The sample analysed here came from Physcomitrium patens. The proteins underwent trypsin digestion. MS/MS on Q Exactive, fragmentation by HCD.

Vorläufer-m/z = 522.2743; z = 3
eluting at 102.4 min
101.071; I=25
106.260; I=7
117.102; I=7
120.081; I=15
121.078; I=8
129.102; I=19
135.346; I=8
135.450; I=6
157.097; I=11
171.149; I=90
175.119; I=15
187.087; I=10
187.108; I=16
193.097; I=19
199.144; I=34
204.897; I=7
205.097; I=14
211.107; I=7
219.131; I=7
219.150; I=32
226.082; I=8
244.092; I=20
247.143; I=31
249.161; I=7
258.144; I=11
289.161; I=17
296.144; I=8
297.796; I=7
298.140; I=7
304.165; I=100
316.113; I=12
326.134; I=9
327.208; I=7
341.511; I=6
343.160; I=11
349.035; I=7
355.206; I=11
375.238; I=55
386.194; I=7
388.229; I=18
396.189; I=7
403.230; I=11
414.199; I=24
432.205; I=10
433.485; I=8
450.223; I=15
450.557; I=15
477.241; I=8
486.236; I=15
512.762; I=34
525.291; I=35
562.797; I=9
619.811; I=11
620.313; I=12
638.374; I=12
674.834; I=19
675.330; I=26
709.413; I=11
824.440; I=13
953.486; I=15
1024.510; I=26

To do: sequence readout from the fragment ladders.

With m/z 522.2743 and charge 3+, the precursor has a neutral mass of 1563.801 Da.

Starting from water plus a proton (19.018), the y series reads from the C-terminus:
y1 175.119: +156.101 = R
y2 289.161: +114.042 = N
y3 388.229: +99.068 = V
y4 525.291: +137.062 = H
y5 638.374: +113.083 = L/I
y6 709.413: +71.039 = A
y7 824.440: +115.027 = D
y8 953.486: +129.046 = E
y9 1024.510: +71.024 = A
MH+ minus the last y ion: 540.30 = a stretch that the mass alone does not identify

b ladder, read from the N-terminal end, beginning with a proton (1.007):
b2 199.144: +198.137 = a mass that would fit V + V
b3 327.208: +128.064 = Q

From b 327.208, y 1024.510 and the neutral mass: 214.10 = a gap, perhaps D + V

That gives [gap 198.137]Q[gap 214.10]AEDALHVNR; these steps do not settle the rest. Read L as L or I.

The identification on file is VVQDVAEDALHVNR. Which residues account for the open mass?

198.137 = VV (calculated 198.137)
214.10 = DV (calculated 214.095)
Whole peptide: calculated 1563.801 Da, measured 1563.801.

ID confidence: almost certain, 99%
Marked peaks:
| m/z | ion |
|---|---|
| 175.119 | y1 |
| 289.161 | y2 |
| 388.229 | y3 |
| 525.291 | y4 |
| 638.374 | y5 |
| 709.413 | y6 |
| 355.206 | y6++ |
| 824.440 | y7 |
| 953.486 | y8 |
| 477.241 | y8++ |
| 1024.510 | y9 |
| 512.762 | y9++ |
| 619.811 | y11++ |
| 199.144 | b2 |
| 327.208 | b3 |
| 674.834 | y12-H2O++ |
| 675.330 | y12-NH3++ |
| 171.149 | a2 |
| 316.113 | int AED |
| 343.160 | int VQD |
| 414.199 | int QDVA |
| 101.071 | immonium Q |
| 620.313 | y11++ isotope |